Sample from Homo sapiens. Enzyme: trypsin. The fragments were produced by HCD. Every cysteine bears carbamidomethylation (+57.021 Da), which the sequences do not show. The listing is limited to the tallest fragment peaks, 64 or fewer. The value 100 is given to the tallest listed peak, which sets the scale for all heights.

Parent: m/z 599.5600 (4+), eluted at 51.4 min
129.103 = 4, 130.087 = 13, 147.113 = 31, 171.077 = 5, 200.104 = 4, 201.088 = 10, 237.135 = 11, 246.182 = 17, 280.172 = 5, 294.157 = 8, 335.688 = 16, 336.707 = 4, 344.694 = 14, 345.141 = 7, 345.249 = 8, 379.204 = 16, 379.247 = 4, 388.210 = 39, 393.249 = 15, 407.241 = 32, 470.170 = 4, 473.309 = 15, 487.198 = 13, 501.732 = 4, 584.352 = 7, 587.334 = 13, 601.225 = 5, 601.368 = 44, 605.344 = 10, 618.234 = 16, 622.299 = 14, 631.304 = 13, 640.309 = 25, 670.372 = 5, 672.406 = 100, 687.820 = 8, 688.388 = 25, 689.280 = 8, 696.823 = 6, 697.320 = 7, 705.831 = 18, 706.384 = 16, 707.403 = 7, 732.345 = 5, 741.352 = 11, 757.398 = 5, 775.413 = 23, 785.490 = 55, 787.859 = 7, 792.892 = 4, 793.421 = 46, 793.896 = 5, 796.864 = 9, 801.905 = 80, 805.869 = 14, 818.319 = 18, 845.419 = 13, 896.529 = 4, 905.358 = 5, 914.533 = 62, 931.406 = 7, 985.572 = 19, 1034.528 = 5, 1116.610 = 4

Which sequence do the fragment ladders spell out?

The 4+ precursor ion, m/z 599.5600, has neutral mass 2394.211 Da.

y series, C-terminal residue first, counted from water plus a proton (19.018):
y1 147.113: +128.095 = K
y2 246.182: +99.069 = V
y3 345.249: +99.067 = V
y4 473.309: +128.060 = Q
y5 601.368: +128.059 = Q
y6 672.406: +71.038 = A
y7 785.490: +113.084 = L/I
y8 914.533: +129.043 = E
y9 985.572: +71.039 = A
y10 1116.610: +131.038 = M
Step from the last y ion to MH+: 1278.61 = an unassigned stretch

From the N-terminus, the b series, with one proton (1.007) as its origin:
b2 237.135: +236.128 = perhaps H + V (order unknown)
b3 294.157: +57.022 = G
b4 407.241: +113.084 = L/I
b6 605.344: +198.103 = perhaps P + T (order unknown)
b7 706.384: +101.040 = T
b8 793.421: +87.037 = S
b ion 1034.528: +241.107 = an unassigned stretch

Across the two ladders, b 1034.528 to the complement of y 1116.610: 245.09 = perhaps M + N (order unknown)

The steps fix [236.128 Da]GL[198.103 Da]TS[241.107 Da][245.09 Da]MAELAQQVVK, where a mass stands for residues that they leave open. Any L could be I.

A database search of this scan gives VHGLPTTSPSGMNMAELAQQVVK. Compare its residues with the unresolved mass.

Gap 236.128 -> VH (236.127)
Gap 198.103 -> PT (198.100)
Gap 241.107 -> PSG (241.106)
Gap 245.09 -> MN (245.083)
Whole peptide: calculated 2394.204 Da, measured 2394.211.

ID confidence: near certain, 99%
Fragment annotation:
m/z 129.10: y1-H2O+
m/z 130.09: y1-NH3+
m/z 147.11: y1+
m/z 200.10: internal-AQ
m/z 201.09: internal-AE
m/z 237.14: b2+
m/z 246.18: y2+
m/z 294.16: b3+
m/z 336.71: y6++
m/z 344.69: b7-H2O++
m/z 345.25: y3+
m/z 379.25: a4+
m/z 388.21: b8-H2O++
m/z 393.25: y7++
m/z 407.24: b4+
m/z 473.31: y4+
m/z 487.20: internal-PSGMN
m/z 587.33: b6-H2O+
m/z 601.37: y5+
m/z 605.34: b6+
m/z 631.30: b13-H2O++
m/z 640.31: b13++
m/z 672.41: y6+
m/z 696.82: b14-H2O++
m/z 697.32: b14-NH3++
m/z 705.83: b14++
m/z 706.38: b7+
m/z 732.35: b15-H2O++
m/z 741.35: b15++
m/z 775.41: b8-H2O+
m/z 785.49: y7+
m/z 792.89: y15-H2O++
m/z 793.42: b8+
m/z 796.86: b16-H2O++
m/z 801.91: y15++
m/z 805.87: b16++
m/z 845.42: y16++
m/z 896.53: y8-H2O+
m/z 914.53: y8+
m/z 985.57: y9+
m/z 1034.53: b11+
m/z 1116.61: y10+